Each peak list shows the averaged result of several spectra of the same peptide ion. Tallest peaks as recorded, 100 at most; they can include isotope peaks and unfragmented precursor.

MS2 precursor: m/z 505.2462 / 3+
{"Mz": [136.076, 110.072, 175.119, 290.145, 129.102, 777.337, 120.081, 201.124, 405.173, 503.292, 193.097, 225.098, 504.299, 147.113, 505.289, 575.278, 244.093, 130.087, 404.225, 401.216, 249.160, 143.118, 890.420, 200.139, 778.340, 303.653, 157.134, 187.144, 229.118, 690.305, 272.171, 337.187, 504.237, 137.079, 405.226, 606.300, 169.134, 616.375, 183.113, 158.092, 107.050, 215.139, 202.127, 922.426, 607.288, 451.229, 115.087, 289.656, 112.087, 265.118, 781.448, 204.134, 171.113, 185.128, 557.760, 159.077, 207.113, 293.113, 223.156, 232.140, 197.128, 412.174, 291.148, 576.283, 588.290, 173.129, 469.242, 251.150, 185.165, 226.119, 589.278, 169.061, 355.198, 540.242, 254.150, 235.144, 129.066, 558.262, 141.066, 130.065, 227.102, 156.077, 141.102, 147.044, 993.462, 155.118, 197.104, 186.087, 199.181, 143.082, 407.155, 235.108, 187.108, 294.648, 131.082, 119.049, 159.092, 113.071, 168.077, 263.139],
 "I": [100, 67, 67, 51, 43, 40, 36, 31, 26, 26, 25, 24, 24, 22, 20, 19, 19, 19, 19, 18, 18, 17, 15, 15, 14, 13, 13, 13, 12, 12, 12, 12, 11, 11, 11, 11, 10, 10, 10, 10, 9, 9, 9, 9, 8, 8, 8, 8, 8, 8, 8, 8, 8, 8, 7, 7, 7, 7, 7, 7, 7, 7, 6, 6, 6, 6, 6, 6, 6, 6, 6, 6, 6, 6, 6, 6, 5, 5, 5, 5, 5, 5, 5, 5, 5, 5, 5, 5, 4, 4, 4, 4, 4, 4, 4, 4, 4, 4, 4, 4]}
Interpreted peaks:
- immonium H, 110.07
- immonium R-NH3, 112.09
- a_2+, 158.09
- b_2-H2O+, 168.08
- b_2-NH3+, 169.06
- y_1+, 175.12
- b_2+, 186.09
- y_2+, 290.15
- y_2+ iso1, 291.15
- b_6-H2O++, 303.65
- y_3+, 405.17
- b_5-H2O+, 469.24
- y_10++, 557.76
- y_10++ iso1, 558.26
- y_5+, 575.28
- y_5+ iso1, 576.28
- b_6-H2O+, 606.30
- b_6-NH3+, 607.29
- y_6+, 690.31
- y_7+, 777.34
- y_7+ iso1, 778.34
- y_8+, 890.42
- b_9-NH3+, 922.43
- b_10-NH3+, 993.46
Call: QGTISHISDAVDDR
Match confidence: secure
PTMs: none
Formula: C61H100N20O25
Calculated monoisotopic mass: 1512.7168 Da
Intensity explained: 32%
Cleavages seen: 9 of 13
Residues whose order the peaks leave open: Q1-G2, T3-I4, S5-H6, A10-V11

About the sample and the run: Sample organism: Escherichia coli. Precursors were fragmented using HCD.